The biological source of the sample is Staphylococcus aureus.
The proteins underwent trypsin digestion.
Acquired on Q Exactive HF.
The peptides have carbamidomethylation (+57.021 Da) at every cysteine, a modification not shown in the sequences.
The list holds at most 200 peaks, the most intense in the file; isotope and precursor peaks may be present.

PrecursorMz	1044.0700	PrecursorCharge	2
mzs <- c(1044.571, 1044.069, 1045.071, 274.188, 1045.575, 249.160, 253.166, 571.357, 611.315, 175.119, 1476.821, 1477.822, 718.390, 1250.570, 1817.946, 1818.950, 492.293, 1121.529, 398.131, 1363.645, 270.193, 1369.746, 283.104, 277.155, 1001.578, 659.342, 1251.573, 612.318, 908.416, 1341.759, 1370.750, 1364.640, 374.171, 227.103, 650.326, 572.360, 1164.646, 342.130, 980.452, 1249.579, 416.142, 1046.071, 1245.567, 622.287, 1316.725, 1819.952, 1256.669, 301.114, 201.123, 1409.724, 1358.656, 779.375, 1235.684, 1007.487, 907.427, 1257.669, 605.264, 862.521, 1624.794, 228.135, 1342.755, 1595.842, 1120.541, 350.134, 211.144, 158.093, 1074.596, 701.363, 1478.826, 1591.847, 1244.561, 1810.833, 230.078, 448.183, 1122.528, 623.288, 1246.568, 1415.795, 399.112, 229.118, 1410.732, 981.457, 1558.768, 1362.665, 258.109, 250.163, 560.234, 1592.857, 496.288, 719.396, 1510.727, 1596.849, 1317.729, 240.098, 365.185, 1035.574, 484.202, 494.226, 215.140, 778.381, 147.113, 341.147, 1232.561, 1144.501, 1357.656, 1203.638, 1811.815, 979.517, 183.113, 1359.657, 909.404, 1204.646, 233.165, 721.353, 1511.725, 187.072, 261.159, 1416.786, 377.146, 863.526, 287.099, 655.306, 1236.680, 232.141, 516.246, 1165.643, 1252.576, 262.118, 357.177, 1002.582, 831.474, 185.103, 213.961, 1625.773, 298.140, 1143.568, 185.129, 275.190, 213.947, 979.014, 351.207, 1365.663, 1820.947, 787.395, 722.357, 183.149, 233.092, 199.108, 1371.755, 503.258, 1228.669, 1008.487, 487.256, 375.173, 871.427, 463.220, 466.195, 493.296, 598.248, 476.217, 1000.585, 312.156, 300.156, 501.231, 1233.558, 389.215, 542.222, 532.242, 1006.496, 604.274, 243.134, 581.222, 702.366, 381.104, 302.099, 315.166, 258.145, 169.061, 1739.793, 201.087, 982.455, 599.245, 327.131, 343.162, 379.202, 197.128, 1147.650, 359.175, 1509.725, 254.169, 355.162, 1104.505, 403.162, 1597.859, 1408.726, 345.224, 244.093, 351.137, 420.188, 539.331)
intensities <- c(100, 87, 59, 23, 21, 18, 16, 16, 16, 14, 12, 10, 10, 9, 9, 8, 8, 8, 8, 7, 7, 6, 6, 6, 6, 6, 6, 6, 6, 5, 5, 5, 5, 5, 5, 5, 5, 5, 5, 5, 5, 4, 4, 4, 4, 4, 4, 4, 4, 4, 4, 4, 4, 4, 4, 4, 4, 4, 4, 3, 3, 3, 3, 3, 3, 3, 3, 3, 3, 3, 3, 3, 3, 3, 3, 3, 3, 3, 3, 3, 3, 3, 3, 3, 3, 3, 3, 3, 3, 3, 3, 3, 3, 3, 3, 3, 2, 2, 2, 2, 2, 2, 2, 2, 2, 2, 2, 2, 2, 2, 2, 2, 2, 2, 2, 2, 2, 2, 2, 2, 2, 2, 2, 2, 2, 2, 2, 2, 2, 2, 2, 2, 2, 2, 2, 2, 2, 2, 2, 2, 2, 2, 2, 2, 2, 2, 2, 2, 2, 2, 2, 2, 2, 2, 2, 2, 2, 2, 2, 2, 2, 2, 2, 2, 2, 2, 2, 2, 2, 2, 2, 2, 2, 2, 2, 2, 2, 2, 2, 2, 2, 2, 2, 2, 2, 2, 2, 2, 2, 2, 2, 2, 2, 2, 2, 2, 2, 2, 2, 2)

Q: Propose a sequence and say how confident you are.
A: IRPEDLQAYGLIPEFIGR
Est. probability: 99%
Other contenders: -

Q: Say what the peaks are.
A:
158.093 → y1-NH3
175.119 → y1
232.141 → y2
253.166 → b2-NH3
254.169 → b2-NH3 13C
270.193 → b2
342.130 → int. PED
345.224 → y3
357.177 → int. DLQ
374.171 → int. PEF
375.173 → int. PEF 13C
420.188 → int. QAYG
487.256 → int. IPEF
492.293 → y4
493.296 → y4 13C
496.288 → b4
611.315 → b5
612.318 → b5 13C
701.363 → y6-NH3
702.366 → y6-NH3 13C
718.390 → y6
719.396 → y6 13C
831.474 → y7
979.014 → y17-NH3++
979.517 → y17-NH3++ 13C
1001.578 → y9
1002.582 → y9 13C
1044.069 → p++
1044.571 → p++ 13C
1045.071 → p++ 13C2
1045.575 → p++ 13C3
1164.646 → y10
1165.643 → y10 13C
1228.669 → a11
1235.684 → y11
1236.680 → y11 13C
1256.669 → b11
1257.669 → b11 13C
1341.759 → a12
1342.755 → a12 13C
1369.746 → b12
1370.750 → b12 13C
1371.755 → b12 13C2
1476.821 → y13
1477.822 → y13 13C
1478.826 → y13 13C2
1591.847 → y14
1592.857 → y14 13C
1595.842 → b14
1596.849 → b14 13C
1597.859 → b14 13C2
1817.946 → y16
1818.950 → y16 13C
1819.952 → y16 13C2
1820.947 → y16 13C3